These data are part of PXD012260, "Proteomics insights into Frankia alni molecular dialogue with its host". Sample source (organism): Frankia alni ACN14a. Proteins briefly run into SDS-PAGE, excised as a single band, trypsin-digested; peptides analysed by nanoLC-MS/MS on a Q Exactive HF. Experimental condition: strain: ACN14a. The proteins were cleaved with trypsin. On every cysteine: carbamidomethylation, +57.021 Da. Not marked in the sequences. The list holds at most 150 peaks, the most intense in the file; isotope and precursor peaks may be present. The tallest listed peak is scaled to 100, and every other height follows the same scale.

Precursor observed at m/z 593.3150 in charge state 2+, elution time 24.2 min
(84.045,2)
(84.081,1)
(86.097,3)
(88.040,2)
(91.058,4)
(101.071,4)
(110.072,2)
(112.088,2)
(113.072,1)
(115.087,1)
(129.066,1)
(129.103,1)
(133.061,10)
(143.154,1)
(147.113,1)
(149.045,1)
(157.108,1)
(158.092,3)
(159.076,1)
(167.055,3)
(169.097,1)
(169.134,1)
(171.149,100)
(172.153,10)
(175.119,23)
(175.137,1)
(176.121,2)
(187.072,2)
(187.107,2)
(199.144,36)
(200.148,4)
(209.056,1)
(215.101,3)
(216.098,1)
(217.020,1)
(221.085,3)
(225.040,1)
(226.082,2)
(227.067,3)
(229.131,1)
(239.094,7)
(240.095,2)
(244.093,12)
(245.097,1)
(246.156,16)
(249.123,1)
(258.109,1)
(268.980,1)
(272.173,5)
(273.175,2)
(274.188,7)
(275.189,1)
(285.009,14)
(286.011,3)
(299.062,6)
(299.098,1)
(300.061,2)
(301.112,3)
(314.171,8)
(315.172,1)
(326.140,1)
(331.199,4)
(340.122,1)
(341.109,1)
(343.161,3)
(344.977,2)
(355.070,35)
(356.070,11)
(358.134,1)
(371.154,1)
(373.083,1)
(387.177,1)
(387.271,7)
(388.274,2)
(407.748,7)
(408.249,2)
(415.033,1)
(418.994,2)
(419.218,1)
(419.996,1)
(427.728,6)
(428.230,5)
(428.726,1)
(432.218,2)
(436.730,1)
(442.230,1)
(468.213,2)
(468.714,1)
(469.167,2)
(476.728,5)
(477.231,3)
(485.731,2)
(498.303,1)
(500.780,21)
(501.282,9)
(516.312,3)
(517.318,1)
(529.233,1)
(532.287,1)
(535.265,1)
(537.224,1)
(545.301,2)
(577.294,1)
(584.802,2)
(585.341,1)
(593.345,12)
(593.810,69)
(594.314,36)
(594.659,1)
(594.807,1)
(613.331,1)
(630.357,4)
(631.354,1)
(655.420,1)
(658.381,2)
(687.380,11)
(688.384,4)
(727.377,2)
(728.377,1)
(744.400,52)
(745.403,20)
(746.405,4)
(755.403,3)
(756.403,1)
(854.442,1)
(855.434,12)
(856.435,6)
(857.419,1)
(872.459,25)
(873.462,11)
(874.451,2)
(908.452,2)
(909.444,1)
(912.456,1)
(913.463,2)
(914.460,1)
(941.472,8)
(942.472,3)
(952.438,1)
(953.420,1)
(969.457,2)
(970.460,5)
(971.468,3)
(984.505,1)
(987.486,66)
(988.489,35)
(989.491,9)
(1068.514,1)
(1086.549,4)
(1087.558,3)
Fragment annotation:
84.045: Imm-E-H2O
86.097: Imm-L/I
88.040: Imm-D
101.071: Imm-Q
112.088: Imm-R-NH3
157.108: y1-H2O
158.092: y1-NH3
171.149: a2
172.153: a2 13C
175.119: y1
176.121: y1 13C
187.107: internal VD-CO
199.144: b2
200.148: b2 13C
215.101: internal VD
216.098: internal DQ-CO
244.093: internal DQ
245.097: internal DQ 13C
274.188: y2
275.189: y2 13C
301.112: internal DQG
314.171: b3
315.172: b3 13C
343.161: internal VDQ
358.134: internal DQGG
387.271: y3
388.274: y3 13C
427.728: y8-H2O^2+
428.230: y8-H2O^2+ 13C
436.730: y8^2+
442.230: b4
485.731: y9-NH3^2+
498.303: y4-H2O
516.312: y4
517.318: y4 13C
535.265: y10-NH3^2+
584.802: p-NH3^2+
613.331: y5-NH3
630.357: y5
687.380: y6
688.384: y6 13C
727.377: y7-NH3
728.377: y7-NH3 13C
744.400: y7
745.403: y7 13C
746.405: y7 13C2
854.442: y8-H2O
855.434: y8-NH3
856.435: y8-NH3 13C
872.459: y8
873.462: y8 13C
970.460: y9-NH3
971.468: y9-NH3 13C
987.486: y9
988.489: y9 13C
989.491: y9 13C2
1086.549: y10
1087.558: y10 13C
Sequences that fit: {"VVDQGGNELVR": 0.99}
Modified residues: none
Calculated monoisotopic mass: 1184.6149 Da
Mass error: +0.4 ppm
Explained intensity: 59%
Precursor neutral mass: 1184.615 Da